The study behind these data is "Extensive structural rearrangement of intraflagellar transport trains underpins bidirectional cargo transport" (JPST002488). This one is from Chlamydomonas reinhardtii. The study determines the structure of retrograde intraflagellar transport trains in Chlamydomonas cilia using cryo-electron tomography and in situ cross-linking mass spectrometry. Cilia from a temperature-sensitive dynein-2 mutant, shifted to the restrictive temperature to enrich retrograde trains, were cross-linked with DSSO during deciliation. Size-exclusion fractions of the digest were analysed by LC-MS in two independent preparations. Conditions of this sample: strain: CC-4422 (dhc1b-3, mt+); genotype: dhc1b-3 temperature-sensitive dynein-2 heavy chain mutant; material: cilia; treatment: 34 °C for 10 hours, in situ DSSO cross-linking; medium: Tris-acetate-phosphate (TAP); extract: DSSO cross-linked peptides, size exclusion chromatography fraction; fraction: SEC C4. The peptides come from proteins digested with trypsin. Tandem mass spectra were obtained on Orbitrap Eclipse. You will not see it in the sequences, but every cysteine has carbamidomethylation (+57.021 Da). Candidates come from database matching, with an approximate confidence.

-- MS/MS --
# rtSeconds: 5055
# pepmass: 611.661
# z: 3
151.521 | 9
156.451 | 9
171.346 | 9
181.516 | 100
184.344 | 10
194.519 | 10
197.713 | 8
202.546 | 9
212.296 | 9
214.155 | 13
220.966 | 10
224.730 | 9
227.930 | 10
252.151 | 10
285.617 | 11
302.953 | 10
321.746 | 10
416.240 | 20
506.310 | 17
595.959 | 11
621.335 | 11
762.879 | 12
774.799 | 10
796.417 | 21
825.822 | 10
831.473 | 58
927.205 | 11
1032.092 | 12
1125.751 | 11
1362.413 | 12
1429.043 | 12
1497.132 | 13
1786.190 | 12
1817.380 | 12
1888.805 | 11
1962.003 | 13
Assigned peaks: 506.310 y4; 621.335 y5 +D; 831.473 y7 +PL; 416.240 y7^2; 796.417 y13^2; 214.155 a2
Shortlist:
* QLPPFYQQPLDALFR | good
PTMs: none; Elemental formula: C88H129N21O22; Calculated monoisotopic mass: 1831.9621 Da; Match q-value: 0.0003; Protein match: Protein kinase domain-containing protein (CHLRE_17g707800v5, A0A2K3CPE6); Protein's organism: Chlamydomonas reinhardtii; Observed mass: 1831.961 Da; Residues whose order the peaks leave open: Q1-L2, P3-Q8, P9-L10, A12-R15